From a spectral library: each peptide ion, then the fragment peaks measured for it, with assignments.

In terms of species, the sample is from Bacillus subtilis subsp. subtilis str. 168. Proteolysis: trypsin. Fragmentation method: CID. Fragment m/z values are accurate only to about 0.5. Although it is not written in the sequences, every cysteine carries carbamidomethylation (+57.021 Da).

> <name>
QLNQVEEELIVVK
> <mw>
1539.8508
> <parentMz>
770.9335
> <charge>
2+
345.26[5] y3;
458.38[6] y4;
467.34[8] b4-NH3;
488.34[3];
513.39[7];
553.30[4];
566.34[10] b5-NH3;
639.52[3];
640.53[3];
652.40[6];
655.72[5];
665.53[3];
695.18[3];
700.55[6] y6;
705.20[4];
735.93[4];
741.62[3];
752.58[4];
753.56[18];
754.46[4];
762.15[100] p-H2O++;
829.58[8] y7;
872.95[4];
913.91[5];
914.67[5];
916.22[15];
917.25[3];
953.46[3] b8-NH3;
958.57[25] y8;
959.60[8] y8 isotope;
997.86[10];
998.69[3];
1027.58[3];
1057.69[11] y9;
1058.67[5] y9 isotope;
1066.70[4] b9-NH3;
1179.70[6] b10-NH3;
1278.77[4] b11-NH3;
1299.77[5] y11;
1300.77[4] y11 isotope
Assignment confidence: high

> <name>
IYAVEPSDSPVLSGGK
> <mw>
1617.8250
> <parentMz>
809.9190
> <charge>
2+
249.16[3] a2;
277.15[4] b2;
334.24[2];
348.17[9] y4 or b3;
388.26[2];
413.27[2];
419.32[4] a4;
445.23[2];
447.32[4] b4;
459.22[3];
461.35[2] y5;
463.28[6];
477.25[6];
522.46[7] y11++;
531.34[3];
548.33[7] a5;
549.35[2];
558.31[4] b5-H2O;
576.32[16] b5;
577.43[5] b5 isotope;
587.07[2];
657.51[3] y7;
671.88[3] y14++;
672.60[3];
744.58[4] y8;
754.16[2];
859.55[2] y9;
946.71[2];
1025.78[2];
1043.65[100] y11;
1044.65[50] y11 isotope;
1045.70[8];
1154.69[3] y12-H2O;
1172.68[28] y12;
1173.69[16] y12 isotope;
1174.71[3];
1271.75[9] y13 or b12;
1272.84[5];
1342.82[3] y14;
1343.80[2] y14 isotope
Assignment confidence: high

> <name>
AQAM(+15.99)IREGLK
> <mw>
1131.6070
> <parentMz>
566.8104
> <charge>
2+
200.10[2] b2;
317.28[2] y3;
430.91[2];
435.42[3];
450.40[5];
467.23[6] y8++;
467.89[2];
479.78[2];
494.24[4];
503.23[5] a5;
508.98[2];
514.08[1];
517.45[4];
521.43[3];
522.51[3];
525.96[1];
531.36[3];
534.94[100];
535.87[2];
536.92[2];
537.93[2];
540.46[1];
544.91[1];
548.45[3];
549.36[7];
554.85[2];
557.50[16] p-H2O++;
558.35[6];
602.33[3] y5;
715.46[2] y6;
798.54[2];
816.37[3] b7;
862.61[2];
869.60[3];
888.57[1];
933.52[5] y8;
934.60[2] y8 isotope;
986.53[5] b9;
987.62[2] b9 isotope;
1004.59[1]
Assignment confidence: high

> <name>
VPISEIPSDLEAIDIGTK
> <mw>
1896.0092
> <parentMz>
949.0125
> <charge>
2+
409.26[2];
418.24[4] y4;
427.31[4];
429.31[2];
508.37[3] b5-H2O;
512.43[2];
526.24[7] b5;
533.33[3] y5;
540.31[8];
611.35[8] a6;
621.48[3] b6-H2O;
639.35[21] b6;
640.45[4] b6 isotope;
717.53[4] y7;
846.51[2] y8;
890.57[2] y17-H2O++;
896.60[3];
899.72[9] y17++;
913.97[2];
914.62[2];
917.65[2];
931.59[3];
959.56[4] y9;
1074.69[2] y10;
1161.85[3] y11;
1240.69[4] y12-H2O;
1258.75[100] y12;
1259.75[43] y12 isotope;
1261.93[3];
1304.96[5];
1364.82[4] b13;
1365.85[3] b13 isotope;
1371.83[11] y13;
1372.85[5] y13 isotope;
1479.99[3] b14;
1500.85[2] y14;
1587.95[7] y15;
1588.91[6] y15 isotope;
1593.11[2] b15;
1701.05[2] y16
Assignment confidence: high

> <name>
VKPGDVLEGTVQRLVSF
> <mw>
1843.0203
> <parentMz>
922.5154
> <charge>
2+
526.30[8];
576.71[6];
611.46[6];
621.51[6] y5;
633.42[20];
668.97[14];
683.10[21];
726.46[7];
747.12[14] b14++;
749.54[8] y6;
760.89[6];
796.71[45] b15++;
800.23[14] y15-H2O++;
809.22[100] y15++;
810.13[9];
825.24[6];
838.63[8] b8;
839.90[12];
840.59[6];
869.89[6];
872.83[7];
873.59[7];
895.69[7] b9;
899.90[6];
901.39[6];
904.61[15];
905.66[9];
996.37[7];
997.82[7];
1006.71[18] y9;
1007.70[10] y9 isotope;
1094.74[6];
1135.55[15] y10;
1136.65[11] y10 isotope;
1248.92[11] y11;
1265.84[6];
1347.87[8] y12;
1348.91[7] y12 isotope;
1616.96[18] y15;
1617.98[13] y15 isotope
Assignment confidence: high

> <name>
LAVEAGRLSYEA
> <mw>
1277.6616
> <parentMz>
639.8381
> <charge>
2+
293.06[14];
382.07[12] y3;
464.30[9];
484.25[12] b5;
490.28[9];
512.41[11];
521.77[16];
538.64[11];
544.91[17];
545.89[15];
546.79[12];
547.74[31] y10++;
565.84[10];
581.26[20];
582.47[59] y5;
583.26[13];
586.39[12];
595.34[100] b11++;
612.78[21];
620.34[24];
621.51[18];
623.59[18];
627.59[9];
630.21[38];
630.94[35] p-H2O++;
697.35[18] b7;
765.27[9];
795.44[28] y7;
810.42[23] b8;
819.18[11];
819.94[9];
845.68[13];
846.56[15];
866.50[17] y8;
897.55[56] b9;
929.71[11];
995.48[18] y9;
1051.56[12];
1060.58[36] b10;
1094.60[8] y10
Assignment confidence: high